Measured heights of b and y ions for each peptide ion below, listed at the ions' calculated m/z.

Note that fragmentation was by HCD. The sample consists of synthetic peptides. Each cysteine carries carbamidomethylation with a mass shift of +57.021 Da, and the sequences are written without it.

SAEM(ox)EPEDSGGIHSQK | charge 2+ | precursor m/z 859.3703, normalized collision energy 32
1154.544 / 100 <y11>
499.262 / 20 <y4>
288.119 / 19 <b3>
577.775 / 19 <y11^2>
435.154 / 18 <b4>
813.421 / 17 <y8>
362.203 / 15 <y3>
564.197 / 15 <b5>
1283.586 / 14 <y12>
928.448 / 11 <y9>
159.076 / 9 <b2>
726.389 / 7 <y7>
715.814 / 6 <y13^2>
780.336 / 5 <y14^2>
1057.491 / 5 <y10>
147.113 / 3 <y1>
275.171 / 3 <y2>
669.368 / 3 <y6>
815.854 / 3 <y15^2>
1356.537 / 3 <b13>
1430.622 / 3 <y13>
612.346 / 2 <y5>
905.319 / 2 <b8>
642.297 / 1 <y12^2>

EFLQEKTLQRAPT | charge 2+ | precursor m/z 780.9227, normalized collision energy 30
786.447 / 100 <y7>
277.118 / 82 <b2>
1043.584 / 70 <y9>
914.542 / 61 <y8>
217.118 / 58 <y2>
642.867 / 51 <y11^2>
685.399 / 51 <y6>
1171.643 / 37 <y10>
572.315 / 36 <y5>
444.257 / 31 <y4>
672.867 / 31 <b11^2>
586.325 / 28 <y10^2>
390.202 / 25 <b3>
637.349 / 25 <b10^2>
716.401 / 24 <y12^2>
518.261 / 16 <b4>
647.304 / 15 <b5>
876.446 / 12 <b7>
288.155 / 10 <y3>
721.394 / 10 <b12^2>
522.296 / 9 <y9^2>
1284.727 / 7 <y11>
1344.727 / 7 <b11>
120.066 / 4 <y1>
457.775 / 4 <y8^2>

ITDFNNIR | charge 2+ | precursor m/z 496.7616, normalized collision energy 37
663.357 / 100 <y5>
879.432 / 99 <y7>
778.384 / 97 <y6>
175.119 / 24 <y1>
516.289 / 23 <y4>
215.139 / 15 <b2>
402.246 / 10 <y3>
288.203 / 8 <y2>

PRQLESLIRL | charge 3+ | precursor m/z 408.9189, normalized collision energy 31
601.403 / 100 <y5>
401.287 / 77 <y3>
382.220 / 61 <b3>
495.304 / 42 <b4>
254.161 / 35 <b2>
288.203 / 35 <y2>
514.371 / 34 <y4>
730.446 / 19 <y6>
624.346 / 17 <b5>
711.378 / 14 <b6>
191.614 / 13 <b3^2>
248.156 / 8 <b4^2>
132.102 / 7 <y1>
312.677 / 6 <b5^2>
564.348 / 5 <y9^2>

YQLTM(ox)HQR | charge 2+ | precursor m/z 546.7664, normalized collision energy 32
292.129 / 100 <b2>
801.404 / 98 <y6>
688.320 / 58 <y5>
401.205 / 22 <y6^2>
440.236 / 22 <y3>
303.178 / 18 <y2>
587.272 / 16 <y4>
175.119 / 13 <y1>
465.235 / 13 <y7^2>
405.213 / 10 <b3>
506.261 / 8 <b4>
929.462 / 8 <y7>
344.663 / 5 <y5^2>
294.140 / 3 <y4^2>
790.355 / 2 <b6>
918.414 / 2 <b7>

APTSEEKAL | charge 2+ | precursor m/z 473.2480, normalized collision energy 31
437.729 / 100 <y8^2>
777.399 / 63 <y7>
676.351 / 37 <y6>
169.097 / 34 <b2>
460.277 / 20 <y4>
331.234 / 18 <y3>
132.102 / 16 <y1>
203.139 / 15 <y2>
372.182 / 11 <b7^2>
589.319 / 10 <y5>
874.452 / 10 <y8>
270.145 / 9 <b3>
743.357 / 8 <b7>

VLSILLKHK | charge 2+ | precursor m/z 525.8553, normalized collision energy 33
838.551 / 100 <y7>
213.160 / 35 <b2>
638.435 / 34 <y5>
284.172 / 27 <y2>
526.360 / 22 <b5>
419.779 / 20 <y7^2>
476.321 / 20 <y8^2>
525.351 / 20 <y4>
751.519 / 16 <y6>
147.113 / 15 <y1>
300.192 / 15 <b3>
412.267 / 15 <y3>
951.635 / 11 <y8>
639.444 / 9 <b6>
413.276 / 4 <b4>
376.263 / 3 <y6^2>
319.721 / 2 <y5^2>

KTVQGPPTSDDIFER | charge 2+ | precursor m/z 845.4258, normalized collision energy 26
1233.575 / 100 <y11>
1176.553 / 96 <y10>
564.314 / 39 <y4>
514.298 / 32 <b5>
679.341 / 30 <y5>
1361.633 / 30 <y12>
730.854 / 23 <y13^2>
1126.537 / 23 <b11>
175.119 / 22 <y1>
457.277 / 21 <b4>
1011.511 / 20 <b10>
1079.500 / 19 <y9>
588.780 / 18 <y10^2>
781.378 / 18 <y14^2>
881.400 / 13 <y7>
451.230 / 12 <y3>
329.218 / 11 <b3>
617.291 / 11 <y11^2>
1460.702 / 11 <y13>
681.320 / 10 <y12^2>
1239.622 / 9 <b12>
1561.749 / 8 <y14>
230.150 / 5 <b2>
304.162 / 4 <y2>
794.368 / 4 <y6>
611.351 / 3 <b6>

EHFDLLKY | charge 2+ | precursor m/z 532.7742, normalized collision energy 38
267.109 / 100 <b2>
529.204 / 68 <b4>
310.176 / 63 <y2>
182.081 / 52 <y1>
642.288 / 45 <b5>
414.177 / 25 <b3>
755.372 / 8 <b6>
423.260 / 6 <y3>
442.237 / 5 <b7^2>
468.253 / 5 <y7^2>
798.440 / 5 <y6>
651.371 / 3 <y5>
536.344 / 2 <y4>

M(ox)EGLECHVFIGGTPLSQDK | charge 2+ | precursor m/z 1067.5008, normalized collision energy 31
687.367 / 100 <y6>
902.458 / 88 <y9>
477.230 / 54 <y4>
1162.610 / 53 <y11>
972.391 / 33 <b8>
1015.542 / 26 <y10>
1232.544 / 26 <b10>
873.323 / 24 <b7>
262.140 / 23 <y2>
1261.679 / 23 <y12>
1119.460 / 17 <b9>
334.107 / 15 <b3>
390.198 / 15 <y3>
277.085 / 14 <b2>
845.436 / 14 <y8>
929.462 / 13 <y17^2>
1398.738 / 13 <y13>
447.191 / 12 <b4>
788.415 / 12 <y7>
147.113 / 10 <y1>
1447.634 / 10 <b13>
576.233 / 8 <b5>
1558.768 / 5 <y14>
590.314 / 4 <y5>
736.264 / 4 <b6>
844.409 / 3 <y15^2>